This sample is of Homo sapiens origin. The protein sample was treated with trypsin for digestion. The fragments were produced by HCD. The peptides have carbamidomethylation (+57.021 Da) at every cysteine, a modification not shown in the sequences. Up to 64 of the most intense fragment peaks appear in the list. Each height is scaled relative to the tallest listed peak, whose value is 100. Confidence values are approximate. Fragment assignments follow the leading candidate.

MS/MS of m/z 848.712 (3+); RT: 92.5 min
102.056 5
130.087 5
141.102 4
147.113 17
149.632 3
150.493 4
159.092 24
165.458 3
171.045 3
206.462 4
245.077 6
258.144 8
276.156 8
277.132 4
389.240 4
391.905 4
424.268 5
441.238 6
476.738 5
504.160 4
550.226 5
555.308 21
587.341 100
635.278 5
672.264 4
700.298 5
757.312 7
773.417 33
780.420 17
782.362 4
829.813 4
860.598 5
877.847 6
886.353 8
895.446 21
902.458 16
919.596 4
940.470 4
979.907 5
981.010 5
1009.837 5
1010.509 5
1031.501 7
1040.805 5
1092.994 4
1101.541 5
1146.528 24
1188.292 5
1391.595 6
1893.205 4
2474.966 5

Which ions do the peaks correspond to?
147.113 y1 | 276.156 y2 | 389.240 y3 | 587.341 y5 | 773.417 y6 | 902.458 y7 | 1031.501 y8 | 1146.528 y9 | 424.268 b4 | 555.308 b5 | 780.420 b7 | 895.446 b8 | 476.738 b9^2 | 635.278 b12^2 | 757.312 b14^2 | 886.353 b16^2 | 130.087 y1-NH3 | 258.144 y2-H2O | 877.847 b16-NH3^2 | 245.077 internal DE | 441.238 internal PTLE | 102.056 Imm-E | 159.092 Imm-W

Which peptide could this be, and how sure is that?
LGPRMPQDGSDDEDEEWPTLEK, secure, 99%

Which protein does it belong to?
Bystin (BYSL, Q13895), residues 89 to 110.

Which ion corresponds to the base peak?
The peak at m/z 587.341 is y5: the last 5 residues (PTLEK), charge 1+.